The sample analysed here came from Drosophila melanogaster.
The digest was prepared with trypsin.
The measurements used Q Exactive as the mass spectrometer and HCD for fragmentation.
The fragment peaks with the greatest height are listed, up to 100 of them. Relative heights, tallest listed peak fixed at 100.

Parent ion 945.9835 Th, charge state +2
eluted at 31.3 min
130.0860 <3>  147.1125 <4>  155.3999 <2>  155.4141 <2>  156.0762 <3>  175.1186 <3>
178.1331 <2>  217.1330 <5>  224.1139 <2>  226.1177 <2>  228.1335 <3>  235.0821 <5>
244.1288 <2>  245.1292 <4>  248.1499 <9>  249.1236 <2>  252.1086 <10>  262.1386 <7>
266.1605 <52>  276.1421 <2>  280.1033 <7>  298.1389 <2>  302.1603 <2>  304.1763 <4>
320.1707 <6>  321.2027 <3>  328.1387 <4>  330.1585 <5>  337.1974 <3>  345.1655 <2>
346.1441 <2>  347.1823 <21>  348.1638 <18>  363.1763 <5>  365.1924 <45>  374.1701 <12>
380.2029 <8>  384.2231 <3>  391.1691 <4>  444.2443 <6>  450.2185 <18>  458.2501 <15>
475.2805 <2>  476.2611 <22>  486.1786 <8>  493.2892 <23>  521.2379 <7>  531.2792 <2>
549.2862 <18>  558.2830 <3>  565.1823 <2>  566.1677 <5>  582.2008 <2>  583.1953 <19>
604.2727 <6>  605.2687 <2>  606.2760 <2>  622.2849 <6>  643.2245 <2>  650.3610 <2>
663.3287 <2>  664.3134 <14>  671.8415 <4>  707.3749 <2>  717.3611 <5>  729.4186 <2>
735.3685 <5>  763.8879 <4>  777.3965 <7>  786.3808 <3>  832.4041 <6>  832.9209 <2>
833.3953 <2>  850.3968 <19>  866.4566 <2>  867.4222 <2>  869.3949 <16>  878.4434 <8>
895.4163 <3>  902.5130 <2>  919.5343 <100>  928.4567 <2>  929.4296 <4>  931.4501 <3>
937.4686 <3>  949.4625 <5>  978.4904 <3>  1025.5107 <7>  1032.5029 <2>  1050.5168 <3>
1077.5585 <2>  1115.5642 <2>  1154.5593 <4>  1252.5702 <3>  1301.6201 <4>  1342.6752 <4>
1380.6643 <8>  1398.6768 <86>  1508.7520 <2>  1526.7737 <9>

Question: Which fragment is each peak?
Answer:
147.1125	y1
262.1386	y2
450.2185	y4
549.2862	y5
664.3134	y6
777.3965	y7
878.4434	y8
1025.5107	y9
1154.5593	y10
1301.6201	y11
1398.6768	y12
1526.7737	y13
763.8879	y13++
228.1335	b2
365.1924	b3
493.2892	b4
866.4566	b7
1342.6752	b11
671.8415	b11++
130.0860	y1-NH3
244.1288	y2-H2O
531.2792	y5-H2O
1380.6643	y12-H2O
1508.7520	y13-H2O
347.1823	b3-H2O
348.1638	b3-NH3
475.2805	b4-H2O
476.2611	b4-NH3
663.3287	b11-NH3++
337.1974	a3
937.4686	precursor-NH3++
217.1330	internal PF-CO
224.1139	internal NH-CO
245.1292	internal PF
249.1236	internal FT
252.1086	internal NH
266.1605	internal HK
374.1701	internal PFE
380.2029	internal NHK
521.2379	internal PFEF
622.2849	internal PFEFT
735.3685	internal PFEFTL

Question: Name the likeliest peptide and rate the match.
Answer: LNHKPFEFTLDVTSDK, probability 99%

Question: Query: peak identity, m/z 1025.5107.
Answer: m/z 1025.5107 represents y9, namely the last 9 residues (FTLDVTSDK), charge 1+.

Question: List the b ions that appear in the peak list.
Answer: b2, b3, b4, b7 and b11.

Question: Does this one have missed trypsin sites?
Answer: Zero missed sites.

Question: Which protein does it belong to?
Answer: Larval serum protein 2 (Lsp2, Q24388), residues 502 to 517.